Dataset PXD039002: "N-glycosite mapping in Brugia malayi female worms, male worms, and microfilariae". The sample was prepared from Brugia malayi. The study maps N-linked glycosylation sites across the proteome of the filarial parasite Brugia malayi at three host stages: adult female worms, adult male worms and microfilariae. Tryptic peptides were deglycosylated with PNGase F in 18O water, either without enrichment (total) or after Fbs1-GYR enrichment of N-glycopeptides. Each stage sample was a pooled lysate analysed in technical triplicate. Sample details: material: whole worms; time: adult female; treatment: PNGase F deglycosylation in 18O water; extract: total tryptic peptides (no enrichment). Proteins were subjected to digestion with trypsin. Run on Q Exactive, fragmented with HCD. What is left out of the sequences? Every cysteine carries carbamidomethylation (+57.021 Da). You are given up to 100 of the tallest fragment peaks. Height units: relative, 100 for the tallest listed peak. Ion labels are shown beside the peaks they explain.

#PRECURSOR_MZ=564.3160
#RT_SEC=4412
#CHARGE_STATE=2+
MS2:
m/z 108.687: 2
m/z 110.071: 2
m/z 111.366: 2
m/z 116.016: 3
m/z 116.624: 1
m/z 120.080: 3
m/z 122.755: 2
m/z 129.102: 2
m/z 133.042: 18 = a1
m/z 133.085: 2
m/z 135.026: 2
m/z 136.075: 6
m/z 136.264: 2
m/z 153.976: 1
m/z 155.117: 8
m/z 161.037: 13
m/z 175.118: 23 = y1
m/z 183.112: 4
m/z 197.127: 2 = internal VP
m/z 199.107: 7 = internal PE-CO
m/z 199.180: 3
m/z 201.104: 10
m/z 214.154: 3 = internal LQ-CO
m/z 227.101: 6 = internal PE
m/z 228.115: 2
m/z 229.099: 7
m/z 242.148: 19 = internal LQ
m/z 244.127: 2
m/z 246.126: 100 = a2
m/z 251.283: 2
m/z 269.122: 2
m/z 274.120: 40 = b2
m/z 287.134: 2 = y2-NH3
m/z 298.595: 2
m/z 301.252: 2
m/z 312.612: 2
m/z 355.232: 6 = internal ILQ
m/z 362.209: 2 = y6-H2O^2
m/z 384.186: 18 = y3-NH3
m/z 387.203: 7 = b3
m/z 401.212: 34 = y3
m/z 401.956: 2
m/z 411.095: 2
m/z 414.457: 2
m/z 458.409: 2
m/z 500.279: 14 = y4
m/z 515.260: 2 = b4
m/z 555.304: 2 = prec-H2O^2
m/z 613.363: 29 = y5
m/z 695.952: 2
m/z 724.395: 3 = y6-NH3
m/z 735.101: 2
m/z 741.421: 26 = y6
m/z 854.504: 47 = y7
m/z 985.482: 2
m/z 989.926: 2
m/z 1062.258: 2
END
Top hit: CILQLVPER
P(correct): 0.99
Theoretical neutral mass: 1126.6169 Da; Error: +0.5 ppm; Matched intensity: 80%; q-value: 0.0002; Observed mass: 1126.617 Da; Residues the ladder does not order: C1-I2, P7-E8